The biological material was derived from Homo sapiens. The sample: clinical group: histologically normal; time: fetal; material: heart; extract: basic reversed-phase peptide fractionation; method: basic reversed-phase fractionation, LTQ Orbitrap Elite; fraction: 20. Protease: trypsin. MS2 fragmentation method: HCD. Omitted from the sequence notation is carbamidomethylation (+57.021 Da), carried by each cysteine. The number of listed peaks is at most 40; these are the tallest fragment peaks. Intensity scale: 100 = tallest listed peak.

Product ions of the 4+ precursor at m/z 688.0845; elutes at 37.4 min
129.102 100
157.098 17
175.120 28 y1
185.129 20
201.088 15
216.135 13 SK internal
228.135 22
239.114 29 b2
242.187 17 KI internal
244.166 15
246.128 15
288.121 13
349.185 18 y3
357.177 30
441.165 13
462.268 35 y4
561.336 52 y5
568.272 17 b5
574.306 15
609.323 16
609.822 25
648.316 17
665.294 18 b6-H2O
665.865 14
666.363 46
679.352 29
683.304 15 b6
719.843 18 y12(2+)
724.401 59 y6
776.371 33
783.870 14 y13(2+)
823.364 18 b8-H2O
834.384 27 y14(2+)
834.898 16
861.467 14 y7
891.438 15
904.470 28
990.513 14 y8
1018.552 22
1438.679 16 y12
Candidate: HTTDLDASKITQGQ(deam)FDEHYVLSSR - 90%; else HTTDLDASKITQ(deam)GQFDEHYVLSSR - 10%
Molecular formula: C118H181N33O43 | Calculated monoisotopic mass: 2748.2991 Da | Mass error: +3.6 ppm | Organism: Homo sapiens | Neutral mass: 2748.309 Da | Order taken from the database: H1-T2, T3-L5, A7-I10, G13-D16